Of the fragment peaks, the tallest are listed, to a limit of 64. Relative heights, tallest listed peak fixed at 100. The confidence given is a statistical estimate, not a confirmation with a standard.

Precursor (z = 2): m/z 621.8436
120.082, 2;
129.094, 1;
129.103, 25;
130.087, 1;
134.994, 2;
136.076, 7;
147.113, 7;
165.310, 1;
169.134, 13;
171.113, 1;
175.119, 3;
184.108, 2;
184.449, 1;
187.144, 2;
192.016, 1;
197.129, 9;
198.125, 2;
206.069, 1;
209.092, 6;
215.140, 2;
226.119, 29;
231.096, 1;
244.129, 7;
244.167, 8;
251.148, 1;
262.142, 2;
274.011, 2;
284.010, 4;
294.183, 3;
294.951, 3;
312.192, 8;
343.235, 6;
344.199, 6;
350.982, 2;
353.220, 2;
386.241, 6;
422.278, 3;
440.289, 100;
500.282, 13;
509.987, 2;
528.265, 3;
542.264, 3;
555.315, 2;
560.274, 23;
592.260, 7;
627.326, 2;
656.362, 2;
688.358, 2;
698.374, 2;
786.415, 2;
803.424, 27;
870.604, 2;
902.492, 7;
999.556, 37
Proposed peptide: DKPVFTDPPVK (confidence 99%)
Mods: none
Theoretical neutral mass: 1241.6656 Da
Intensity explained: 78%
Cleavages seen: 8 of 10
Source protein: Peptidyl-prolyl cis-trans isomerase NIMA-interacting 4 (PIN4, Q9Y237)
Position in protein: 107-117
Observed mass: 1241.673 Da
Order not shown by the fragments: D1-K2, P9-V10
Ions assigned: F immonium 120.082 | y1-H2O+ 129.103 | y1-NH3+ 130.087 | y1+ 147.113 | int. PV-CO 169.134 | int. PV 197.129 | b2-H2O+ 226.119 | b2+ 244.129 | int. PPV 294.183 | y3+ 343.235 | int. PVF 344.199 | y4-H2O+ 422.278 | y4+ 440.289 | y9++ 500.282 | y5+ 555.315 | int. PVFTD 560.274 | y6+ 656.362 | b6+ 688.358 | y7-NH3+ 786.415 | y7+ 803.424 | y8+ 902.492 | y9+ 999.556

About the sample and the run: Species of origin: Homo sapiens. Fragmentation: HCD.